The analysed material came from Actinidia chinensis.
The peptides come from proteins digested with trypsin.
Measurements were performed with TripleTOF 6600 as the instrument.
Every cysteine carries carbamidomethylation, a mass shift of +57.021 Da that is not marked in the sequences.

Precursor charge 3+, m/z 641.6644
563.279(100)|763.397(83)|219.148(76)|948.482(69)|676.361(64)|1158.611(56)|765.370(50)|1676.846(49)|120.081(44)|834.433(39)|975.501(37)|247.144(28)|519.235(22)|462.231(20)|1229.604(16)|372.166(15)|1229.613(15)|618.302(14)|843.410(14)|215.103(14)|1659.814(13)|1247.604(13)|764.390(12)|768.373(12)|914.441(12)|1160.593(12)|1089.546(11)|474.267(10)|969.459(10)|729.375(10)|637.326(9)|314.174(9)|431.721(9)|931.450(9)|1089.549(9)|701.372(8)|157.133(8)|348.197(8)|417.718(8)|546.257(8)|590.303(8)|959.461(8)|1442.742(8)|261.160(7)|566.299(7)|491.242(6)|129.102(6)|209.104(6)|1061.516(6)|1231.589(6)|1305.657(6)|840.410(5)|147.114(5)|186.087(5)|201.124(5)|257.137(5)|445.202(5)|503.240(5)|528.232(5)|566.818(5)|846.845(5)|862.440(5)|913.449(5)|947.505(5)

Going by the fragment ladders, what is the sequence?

Precursor record: m/z 641.6644 | charge 3+ | neutral mass 1921.971 Da.

Starting from water plus a proton (19.018), the y series reads from the C-terminus:
y1 147.114: +128.096 = K
y2 261.160: +114.046 = N
y4 462.231: +201.071 = possibly N + S (order not shown)
y5 563.279: +101.048 = T
y6 676.361: +113.082 = L/I
y7 763.397: +87.036 = S
y8 834.433: +71.036 = A
y9 948.482: +114.049 = N
y11 1158.611: +210.129 = possibly L/I + P (order not shown)
y13 1442.742: +284.131 = possibly F + H (order not shown)
y15 1676.846: +234.104 = possibly A + Y, or F + S, or H + P (order not shown)
Difference between MH+ and the last y ion: 246.13 = possibly F + V (order not shown)

Reading from the N-terminal end, the b series starts at a proton (1.007):
b2 247.144: +246.137 = possibly F + V (order not shown)
b? 618.302: +371.158 = unidentified residues
b? 765.370: +147.068 = F
b? 862.440: +97.070 = P
b? 1089.549: +227.109 = possibly L/I + N, or Q + V (order not shown)
b? 1160.593: +71.044 = A

The complement of y 1442.742 lies 137.06 from b 618.302: H
The complement of y 948.482 lies 113.06 from b 862.440: L/I

Reading, N- to C-terminus: [246.137 Da][234.104 Da]HFPLNASLT[201.071 Da]NK (unresolved stretches are given as masses). L is written for L/I.

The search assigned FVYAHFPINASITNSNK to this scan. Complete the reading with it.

The gap of 246.137 is FV, calculated 246.137.
The gap of 234.104 is YA, calculated 234.100.
The gap of 201.071 is NS, calculated 201.075.
Calculated mass 1921.969 Da; observed 1921.971 Da.

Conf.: 99%
Matched peaks: y5+ (563.279), y7+ (763.397), a2+ (219.148), y9+ (948.482), y6+ (676.361), y11+ (1158.611), b6+ (765.370), y15+ (1676.846), immonium F (120.081), y8+ (834.433), b8+ (975.501), b2+ (247.144), int. YAHF (519.235), y4+ (462.231), int. YAH (372.166), b11-H2O+ (1229.613), b5+ (618.302), y15-NH3+ (1659.814), b11+ (1247.604), b10+ (1160.593), b7++ (431.721), y9-NH3+ (931.450), b9+ (1089.549), y8++ (417.718), y5-NH3+ (546.257), y13+ (1442.742), y2+ (261.160), y1-H2O+ (129.102), int. AH (209.104), y12+ (1305.657), y1+ (147.114), int. NA (186.087), int. SI (201.124), y4-NH3+ (445.202), b7+ (862.440)